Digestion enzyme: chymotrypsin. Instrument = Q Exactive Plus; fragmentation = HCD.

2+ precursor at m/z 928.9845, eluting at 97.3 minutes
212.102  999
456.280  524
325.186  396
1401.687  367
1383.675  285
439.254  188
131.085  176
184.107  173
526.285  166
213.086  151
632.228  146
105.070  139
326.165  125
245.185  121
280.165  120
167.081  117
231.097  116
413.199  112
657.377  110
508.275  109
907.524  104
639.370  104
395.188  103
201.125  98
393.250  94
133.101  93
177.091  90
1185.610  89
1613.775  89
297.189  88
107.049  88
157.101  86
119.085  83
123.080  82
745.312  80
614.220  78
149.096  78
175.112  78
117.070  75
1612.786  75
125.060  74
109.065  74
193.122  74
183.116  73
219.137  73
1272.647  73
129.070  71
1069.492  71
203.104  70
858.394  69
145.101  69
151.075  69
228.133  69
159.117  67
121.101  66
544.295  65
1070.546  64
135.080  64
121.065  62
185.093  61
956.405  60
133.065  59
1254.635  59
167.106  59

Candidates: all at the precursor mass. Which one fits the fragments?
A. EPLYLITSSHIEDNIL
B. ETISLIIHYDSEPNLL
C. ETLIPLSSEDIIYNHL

B
Match counts for b and y ions: 2 for A, 10 for B and 1 for C.

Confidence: 99%
What each peak is: 203.104 = a2, 213.086 = b2-H2O, 231.097 = b2, 245.185 = y2, 325.186 = int. PNL, 413.199 = b4-H2O, 439.254 = y4-NH3, 456.280 = y4, 526.285 = b5-H2O, 544.295 = b5, 639.370 = b6-H2O, 657.377 = b6, 907.524 = b8, 1069.492 = y9-H2O, 1185.610 = b10, 1254.635 = b11-H2O, 1272.647 = b11, 1383.675 = b12-H2O, 1401.687 = b12, 1612.786 = b14